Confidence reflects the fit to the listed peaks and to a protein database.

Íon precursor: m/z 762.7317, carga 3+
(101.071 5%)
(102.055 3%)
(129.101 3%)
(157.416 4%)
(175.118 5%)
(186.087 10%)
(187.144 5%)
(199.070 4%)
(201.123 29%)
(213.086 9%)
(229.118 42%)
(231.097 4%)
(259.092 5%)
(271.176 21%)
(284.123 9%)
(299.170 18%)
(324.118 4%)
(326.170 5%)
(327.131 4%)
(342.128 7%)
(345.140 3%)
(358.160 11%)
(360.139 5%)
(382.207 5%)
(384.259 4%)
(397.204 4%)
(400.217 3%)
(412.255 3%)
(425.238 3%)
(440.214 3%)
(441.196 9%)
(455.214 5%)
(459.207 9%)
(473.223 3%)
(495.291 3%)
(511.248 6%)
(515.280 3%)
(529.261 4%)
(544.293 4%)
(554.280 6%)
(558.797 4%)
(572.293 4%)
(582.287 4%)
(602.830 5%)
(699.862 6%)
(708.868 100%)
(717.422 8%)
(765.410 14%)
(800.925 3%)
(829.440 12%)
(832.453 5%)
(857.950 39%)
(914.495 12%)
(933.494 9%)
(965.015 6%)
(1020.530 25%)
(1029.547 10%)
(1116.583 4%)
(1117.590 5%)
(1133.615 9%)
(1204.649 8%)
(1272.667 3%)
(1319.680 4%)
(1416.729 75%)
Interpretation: VEETLGGAIPDALSTDSEVVKR - 0.99
Modified residues: none
Elemental formula: C97H164N26O37
Error: -0.8 ppm
Matched intensity: 83%
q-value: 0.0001
From protein: Endoplasmin homolog (AXG93_4324s1130, A0A176VZX9)
Location: 45-66
Precursor neutral mass: 2285.173 Da
Peak annotations:
(101.071 5%) [?]
(102.055 3%) [Imm-E]
(129.101 3%) [?]
(157.416 4%) [?]
(175.118 5%) [y1]
(186.087 10%) [GGA internal]
(187.144 5%) [?]
(199.070 4%) [?]
(201.123 29%) [a2]
(213.086 9%) [PD internal]
(229.118 42%) [b2]
(231.097 4%) [ET internal]
(259.092 5%) [EE internal]
(271.176 21%) [?]
(284.123 9%) [PDA internal]
(299.170 18%) [LGGA internal]
(324.118 4%) [?]
(326.170 5%) [IPD internal]
(327.131 4%) [?]
(342.128 7%) [EET-H2O internal]
(345.140 3%) [?]
(358.160 11%) [b3]
(360.139 5%) [EET internal]
(382.207 5%) [?]
(384.259 4%) [?]
(397.204 4%) [AIPD internal]
(400.217 3%) [?]
(412.255 3%) [?]
(425.238 3%) [?]
(440.214 3%) [?]
(441.196 9%) [b4-H2O]
(455.214 5%) [?]
(459.207 9%) [b4]
(473.223 3%) [EETL internal]
(495.291 3%) [?]
(511.248 6%) [?]
(515.280 3%) [?]
(529.261 4%) [?]
(544.293 4%) [a5]
(554.280 6%) [b5-H2O]
(558.797 4%) [y10-NH3 2+]
(572.293 4%) [b5]
(582.287 4%) [?]
(602.830 5%) [y11 2+]
(699.862 6%) [y13-H2O 2+]
(708.868 100%) [y13 2+]
(717.422 8%) [y6]
(765.410 14%) [y14 2+]
(800.925 3%) [y15 2+]
(829.440 12%) [y16 2+]
(832.453 5%) [y7]
(857.950 39%) [y17 2+]
(914.495 12%) [y18 2+]
(933.494 9%) [y8]
(965.015 6%) [y19 2+]
(1020.530 25%) [y9]
(1029.547 10%) [?]
(1116.583 4%) [y10-NH3]
(1117.590 5%) [y10-NH3 M+1]
(1133.615 9%) [y10]
(1204.649 8%) [y11]
(1272.667 3%) [?]
(1319.680 4%) [y12]
(1416.729 75%) [y13]

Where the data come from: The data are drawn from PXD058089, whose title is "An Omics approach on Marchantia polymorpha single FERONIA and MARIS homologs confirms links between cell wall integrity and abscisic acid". The sample originates from Marchantia polymorpha. Experimental condition: run type: fraction series; material: thallus with rhizoids; pooled conditions: Tak-1, Tak-2, Mpfer-1, Mpmri-1; extract: strong cation exchange fractionation; fraction: SCX fraction 5. Enzyme: trypsin. Acquisition details: instrument Q Exactive Plus, fragmentation HCD.